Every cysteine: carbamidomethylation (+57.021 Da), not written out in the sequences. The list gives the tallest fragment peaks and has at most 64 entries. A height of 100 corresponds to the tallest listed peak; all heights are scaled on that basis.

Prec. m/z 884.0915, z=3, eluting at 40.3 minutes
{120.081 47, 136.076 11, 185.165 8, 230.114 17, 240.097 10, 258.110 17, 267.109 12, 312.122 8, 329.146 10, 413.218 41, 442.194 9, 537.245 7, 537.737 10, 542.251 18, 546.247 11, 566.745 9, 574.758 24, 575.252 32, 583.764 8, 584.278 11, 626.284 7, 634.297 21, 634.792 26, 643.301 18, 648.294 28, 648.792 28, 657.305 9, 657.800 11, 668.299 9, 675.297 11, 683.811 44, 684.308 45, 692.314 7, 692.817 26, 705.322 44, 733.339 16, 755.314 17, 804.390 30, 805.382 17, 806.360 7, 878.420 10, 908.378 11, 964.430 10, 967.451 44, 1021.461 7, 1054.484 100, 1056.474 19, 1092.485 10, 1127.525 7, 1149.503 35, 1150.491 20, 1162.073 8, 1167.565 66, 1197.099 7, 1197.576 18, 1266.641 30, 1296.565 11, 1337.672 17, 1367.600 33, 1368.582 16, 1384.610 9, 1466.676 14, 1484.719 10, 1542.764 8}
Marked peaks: 413.218 -> y3 +HEK, 542.251 -> y4 +E, 705.322 -> y5 +Y, 804.390 -> y6 +V, 967.451 -> y7 +Y, 1054.484 -> y8 +S, 1167.565 -> y9 +L, 584.278 -> y9++, 1266.641 -> y10 +V, 1337.672 -> y11 +A, 1484.719 -> y12 +F, 1197.099 -> y21++, 258.110 -> b2 +QE, 329.146 -> b3 +A, 583.764 -> b11++, 657.305 -> b12++ +F, 1384.610 -> b13 +A, 692.817 -> b13++, 240.097 -> b2-H2O, 312.122 -> b3-NH3, 668.299 -> b6-H2O, 964.430 -> b9-NH3, 1092.485 -> b10-NH3, 546.247 -> b10-H2O++, 1149.503 -> b11-NH3, 574.758 -> b11-H2O++, 575.252 -> b11-NH3++, 1296.565 -> b12-NH3, 648.294 -> b12-H2O++, 648.792 -> b12-NH3++, 1367.600 -> b13-NH3, 683.811 -> b13-H2O++, 684.308 -> b13-NH3++, 1466.676 -> b14-NH3, 733.339 -> b14-H2O++, 230.114 -> a2, 878.420 -> parent-NH3+++, 267.109 -> int EH, 120.081 -> immonium F, 136.076 -> immonium Y
Sequence: QEATQQHGTQGFAVLSYVYEHEK
Estimated confidence: 99%
Mods: none; Matched intensity: 76%; Backbone bonds with an ion: 12 of 22; Specificity: one end was not made by the enzyme

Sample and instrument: Species in the dataset: Escherichia coli and Saccharomyces cerevisiae. The study asks whether the Pol32 subunit of DNA polymerase delta contains a phosphorylation-regulated RPA-binding module that promotes break-induced replication. Recombinant Trx-Pol32 RBM fusion protein, expressed in E. coli, was phosphorylated in vitro by different TAP-tagged yeast kinases. Phosphorylation sites were then mapped by mass spectrometry. Sample conditions: material: recombinant Trx-Pol32 RBM (aa 248-264) fusion protein expressed in E. coli; treatment: in vitro kinase reaction with TAP-tagged Cka2. Digestion: trypsin. Instrument: Orbitrap Exploris 480 (fragmentation by HCD).